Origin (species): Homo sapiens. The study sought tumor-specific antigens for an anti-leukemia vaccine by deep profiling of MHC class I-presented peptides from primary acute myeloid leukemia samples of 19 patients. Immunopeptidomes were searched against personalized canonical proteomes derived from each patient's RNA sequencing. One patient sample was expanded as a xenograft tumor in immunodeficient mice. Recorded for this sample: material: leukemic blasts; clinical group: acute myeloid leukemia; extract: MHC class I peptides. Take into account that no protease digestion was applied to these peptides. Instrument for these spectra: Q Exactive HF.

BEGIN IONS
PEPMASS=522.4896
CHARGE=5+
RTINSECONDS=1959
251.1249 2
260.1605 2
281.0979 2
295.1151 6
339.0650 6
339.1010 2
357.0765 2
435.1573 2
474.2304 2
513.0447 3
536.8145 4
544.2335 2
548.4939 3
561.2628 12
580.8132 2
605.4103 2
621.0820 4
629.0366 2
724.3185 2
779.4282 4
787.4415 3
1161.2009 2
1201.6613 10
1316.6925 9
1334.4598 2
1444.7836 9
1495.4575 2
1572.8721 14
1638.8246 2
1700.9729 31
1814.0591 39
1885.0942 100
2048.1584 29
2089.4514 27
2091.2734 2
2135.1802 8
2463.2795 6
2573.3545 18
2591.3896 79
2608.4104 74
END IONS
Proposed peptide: KGSSNSYAIKKKDELERVAKSNR 99%
Formula: C110H190N36O37
Calculated mass: 2607.4093 Da
Protein match: Small ribosomal subunit protein uS7 (RPS5, P46782)
Organism: Homo sapiens
Peak identities: 474.2304 b5, 536.8145 y9 2+, 544.2335 b6-NH3, 561.2628 b6, 629.0366 y16 3+, 724.3185 b7, 779.4282 y20 3+, 1201.6613 y10, 1316.6925 y11, 1444.7836 y12, 1572.8721 y13, 1700.9729 y14, 1814.0591 y15, 1885.0942 y16, 2048.1584 y17, 2135.1802 y18, 2463.2795 y22-NH3, 2608.4104 parent